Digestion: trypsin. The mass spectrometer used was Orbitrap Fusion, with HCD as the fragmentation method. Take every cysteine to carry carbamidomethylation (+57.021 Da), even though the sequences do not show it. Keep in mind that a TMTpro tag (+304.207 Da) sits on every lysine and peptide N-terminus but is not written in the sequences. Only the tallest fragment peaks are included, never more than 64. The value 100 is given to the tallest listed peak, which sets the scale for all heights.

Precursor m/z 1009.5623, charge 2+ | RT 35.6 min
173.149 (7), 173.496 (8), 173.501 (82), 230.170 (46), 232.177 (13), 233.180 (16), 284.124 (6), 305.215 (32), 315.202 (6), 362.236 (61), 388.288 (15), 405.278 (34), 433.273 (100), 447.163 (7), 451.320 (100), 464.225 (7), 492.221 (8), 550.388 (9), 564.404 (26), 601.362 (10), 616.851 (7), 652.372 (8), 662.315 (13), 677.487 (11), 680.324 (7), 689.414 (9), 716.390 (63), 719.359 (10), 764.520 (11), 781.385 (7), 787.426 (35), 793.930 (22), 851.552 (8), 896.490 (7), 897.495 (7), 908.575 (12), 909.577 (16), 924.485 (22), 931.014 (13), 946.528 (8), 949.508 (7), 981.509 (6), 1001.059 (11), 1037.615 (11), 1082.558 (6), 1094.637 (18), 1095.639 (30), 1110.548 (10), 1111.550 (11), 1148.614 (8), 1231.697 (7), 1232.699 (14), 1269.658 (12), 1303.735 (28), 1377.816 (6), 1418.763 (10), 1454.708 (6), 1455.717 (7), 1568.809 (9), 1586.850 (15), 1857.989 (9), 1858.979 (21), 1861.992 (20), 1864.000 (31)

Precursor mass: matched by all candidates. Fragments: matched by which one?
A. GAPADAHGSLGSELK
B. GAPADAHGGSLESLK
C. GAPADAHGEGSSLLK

Result: C, GAPADAHGEGSSLLK. Matched ions (b and y): 13 for A, 13 for B and 18 for C.

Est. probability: 0.99
Peak labels:
| m/z | ion |
|---|---|
| 284.124 | internal PAD |
| 305.215 | tag ion |
| 362.236 | b1 |
| 405.278 | a2 |
| 433.273 | b2 |
| 451.320 | y1 |
| 492.221 | internal PADAH |
| 564.404 | y2 |
| 601.362 | b4 |
| 662.315 | b12-H2O^2+ |
| 677.487 | y3 |
| 716.390 | b5 |
| 764.520 | y4 |
| 787.426 | b6 |
| 851.552 | y5 |
| 896.490 | a7 |
| 897.495 | a7 13C |
| 908.575 | y6 |
| 924.485 | b7 |
| 981.509 | b8 |
| 1037.615 | y7 |
| 1082.558 | a9 |
| 1094.637 | y8 |
| 1110.548 | b9 |
| 1111.550 | b9 13C |
| 1231.697 | y9 |
| 1454.708 | b13 |
| 1455.717 | b13 13C |